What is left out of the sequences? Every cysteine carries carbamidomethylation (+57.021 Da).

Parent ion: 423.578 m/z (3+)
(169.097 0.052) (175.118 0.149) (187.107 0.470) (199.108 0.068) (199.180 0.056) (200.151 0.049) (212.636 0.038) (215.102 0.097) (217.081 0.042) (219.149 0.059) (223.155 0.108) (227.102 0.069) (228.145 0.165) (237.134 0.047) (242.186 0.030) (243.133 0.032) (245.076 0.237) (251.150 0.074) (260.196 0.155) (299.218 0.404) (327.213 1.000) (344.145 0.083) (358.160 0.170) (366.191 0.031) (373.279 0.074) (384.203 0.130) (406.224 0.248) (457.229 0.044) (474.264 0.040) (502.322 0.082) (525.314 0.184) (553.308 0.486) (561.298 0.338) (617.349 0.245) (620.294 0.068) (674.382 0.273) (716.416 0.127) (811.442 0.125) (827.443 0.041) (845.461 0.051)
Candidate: RAVPEVDELLK
Confidence: 0.99
Monoisotopic mass: 1267.7136 Da
Intensity explained: 64%
Backbone bonds with an ion: 8 of 10
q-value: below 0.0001
Protein match: 27 kDa outer membrane protein, putative (SPO2591, Q5LQA2)
Species: Ruegeria pomeroyi
Order not fixed by the main ion series: R1-A2, L10-K11
Identified fragments:
(169.097 0.052) [unknown] (175.118 0.149) [unknown] (187.107 0.470) [unknown] (199.108 0.068) [internal PE-CO] (199.180 0.056) [unknown] (200.151 0.049) [a2] (212.636 0.038) [b4 2+] (215.102 0.097) [unknown] (217.081 0.042) [internal DE-CO] (219.149 0.059) [unknown] (223.155 0.108) [unknown] (227.102 0.069) [internal PE] (228.145 0.165) [b2] (237.134 0.047) [unknown] (242.186 0.030) [y2-H2O] (243.133 0.032) [internal EL] (245.076 0.237) [internal DE] (251.150 0.074) [unknown] (260.196 0.155) [y2] (299.218 0.404) [a3] (327.213 1.000) [b3] (344.145 0.083) [internal EVD] (358.160 0.170) [internal DEL] (366.191 0.031) [unknown] (373.279 0.074) [y3] (384.203 0.130) [b7 2+] (406.224 0.248) [unknown] (457.229 0.044) [internal VDEL] (474.264 0.040) [unknown] (502.322 0.082) [y4] (525.314 0.184) [a5] (553.308 0.486) [b5] (561.298 0.338) [unknown] (617.349 0.245) [y5] (620.294 0.068) [unknown] (674.382 0.273) [unknown] (716.416 0.127) [y6] (811.442 0.125) [unknown] (827.443 0.041) [y7-H2O] (845.461 0.051) [y7]
Probably mixed in: DVFVHISAVER [z=3] - y1 175.118, b2 215.102, y4 474.264, y5 561.298, y6 674.382, y7 811.442

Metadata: Species listed for the study: Alteromonas macleodii and Ruegeria pomeroyi DSS-3. Recorded for this sample: strain: DSS-3; material: cells; medium: acetate. Digestion enzyme: trypsin. Analysis was carried out on Orbitrap Fusion.